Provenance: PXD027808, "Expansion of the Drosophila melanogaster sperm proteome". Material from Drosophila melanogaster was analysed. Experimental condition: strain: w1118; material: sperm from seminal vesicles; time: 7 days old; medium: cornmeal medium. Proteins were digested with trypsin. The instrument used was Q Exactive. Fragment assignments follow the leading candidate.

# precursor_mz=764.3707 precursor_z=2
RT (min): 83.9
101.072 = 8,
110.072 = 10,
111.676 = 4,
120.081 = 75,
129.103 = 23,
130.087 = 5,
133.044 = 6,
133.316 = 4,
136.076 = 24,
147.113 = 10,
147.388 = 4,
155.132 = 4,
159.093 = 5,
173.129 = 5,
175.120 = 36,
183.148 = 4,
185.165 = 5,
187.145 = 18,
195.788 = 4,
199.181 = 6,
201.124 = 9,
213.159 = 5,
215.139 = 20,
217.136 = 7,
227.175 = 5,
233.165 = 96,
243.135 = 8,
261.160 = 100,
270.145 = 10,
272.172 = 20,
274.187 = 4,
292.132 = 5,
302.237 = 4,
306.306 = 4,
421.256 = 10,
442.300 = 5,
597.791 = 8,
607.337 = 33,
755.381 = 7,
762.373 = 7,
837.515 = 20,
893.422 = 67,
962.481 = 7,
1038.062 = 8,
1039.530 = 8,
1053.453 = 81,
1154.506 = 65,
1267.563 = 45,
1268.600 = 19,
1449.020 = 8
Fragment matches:
| m/z | ion |
|---|---|
| 120.081 | imm F |
| 133.044 | imm C(cam) |
| 159.093 | imm W |
| 175.120 | y1 |
| 187.145 | int LT-CO |
| 215.139 | int LT |
| 233.165 | a2 |
| 261.160 | b2 |
| 274.187 | y2 |
| 421.256 | y3 |
| 607.337 | y4 |
| 755.381 | parent-H2O^2+ |
| 893.422 | y7 |
| 1053.453 | y8 |
| 1154.506 | y9 |
Candidates:
- LFLTC(+57.02)GNDWFVR [99%]
Mods: carbamidomethylation on C5 | Molecular formula: C71H102N18O18S | Mass error: -4.7 ppm | Share of listed intensity explained: 65% | Bonds covered: 8 of 11 | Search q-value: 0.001 | From protein: Dynein axonemal intermediate chain 4 (Dic61B, Q8IGZ6) | Protein's organism: Drosophila melanogaster | Neutral mass: 1526.727 Da